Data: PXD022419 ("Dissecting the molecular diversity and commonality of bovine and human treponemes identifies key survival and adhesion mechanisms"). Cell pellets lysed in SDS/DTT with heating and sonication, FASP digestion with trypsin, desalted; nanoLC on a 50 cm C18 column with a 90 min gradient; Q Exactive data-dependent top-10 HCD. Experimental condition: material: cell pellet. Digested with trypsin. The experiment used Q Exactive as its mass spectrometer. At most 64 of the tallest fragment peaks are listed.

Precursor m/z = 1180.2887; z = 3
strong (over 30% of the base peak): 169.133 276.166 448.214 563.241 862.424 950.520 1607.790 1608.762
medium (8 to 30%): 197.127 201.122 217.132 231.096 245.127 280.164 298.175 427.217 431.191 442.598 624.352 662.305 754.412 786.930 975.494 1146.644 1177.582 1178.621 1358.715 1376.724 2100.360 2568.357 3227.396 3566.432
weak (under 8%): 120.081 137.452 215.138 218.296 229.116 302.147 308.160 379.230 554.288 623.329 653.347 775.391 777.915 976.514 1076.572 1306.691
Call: EVPVTVTTTHIPVTEITLPFGETTISLVN[Deamidated]GDTR (prob. 0.90)
Calculated mass: 3537.8454 Da
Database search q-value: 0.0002
Precursor neutral mass: 3537.844 Da
Fragment annotation:
| m/z | ion |
|---|---|
| 276.166 | y2 |
| 448.214 | y4 |
| 563.241 | y5 |
| 662.305 | y6 |
| 775.391 | y7 |
| 862.424 | y8 |
| 975.494 | y9 |
| 1607.790 | y15 |
| 229.116 | b2 |
| 1178.621 | b11 |
| 431.191 | y4-NH3 |
| 308.160 | b3-H2O |
| 201.122 | a2 |
| 298.175 | a3 |
| 169.133 | int. VP-CO |
| 197.127 | int. VP |
| 215.138 | int. IT |
| 217.132 | int. PF-CO |
| 231.096 | int. TE |
| 245.127 | int. PF |
| 302.147 | int. PFG |
| 427.217 | int. PVTE |
| 120.081 | immonium F |